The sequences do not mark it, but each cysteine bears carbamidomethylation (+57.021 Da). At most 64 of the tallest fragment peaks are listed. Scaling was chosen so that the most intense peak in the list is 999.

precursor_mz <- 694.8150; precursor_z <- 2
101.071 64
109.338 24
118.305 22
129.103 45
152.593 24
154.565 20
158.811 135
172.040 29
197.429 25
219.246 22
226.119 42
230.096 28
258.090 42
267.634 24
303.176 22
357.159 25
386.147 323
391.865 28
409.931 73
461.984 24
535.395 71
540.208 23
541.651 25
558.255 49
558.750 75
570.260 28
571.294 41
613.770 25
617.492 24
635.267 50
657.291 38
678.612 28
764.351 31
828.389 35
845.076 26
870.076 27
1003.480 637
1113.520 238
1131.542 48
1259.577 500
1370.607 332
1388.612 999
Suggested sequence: CPQPAASSASEQR
Match confidence: probable
Other contenders: n/a
Precursor error: +0.3 ppm
Share of listed intensity explained: 55%
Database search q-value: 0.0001
From protein: Inactive tyrosine-protein kinase PRAG1 (PRAG1, Q86YV5)
Position in protein: 612-624
Species: Homo sapiens
Observed mass: 1387.615 Da
Interpreted peaks:
101.071: imm Q
230.096: a2
258.090: b2
303.176: y2
386.147: b3
764.351: y7
1003.480: y10
1113.520: y11-H2O
1131.542: y11
1388.612: precursor

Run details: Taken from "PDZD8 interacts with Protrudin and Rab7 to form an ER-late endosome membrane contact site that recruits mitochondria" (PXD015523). Sample from Homo sapiens. Sample conditions: strain: HCT116; material: cells; treatment: DSP crosslinking; extract: immunoprecipitation, on-bead tryptic digest. For digestion, trypsin was used. Acquisition instrument: Q Exactive Plus. Multiply charged fragments may be listed at their singly charged m/z, since the data were charge-deconvoluted.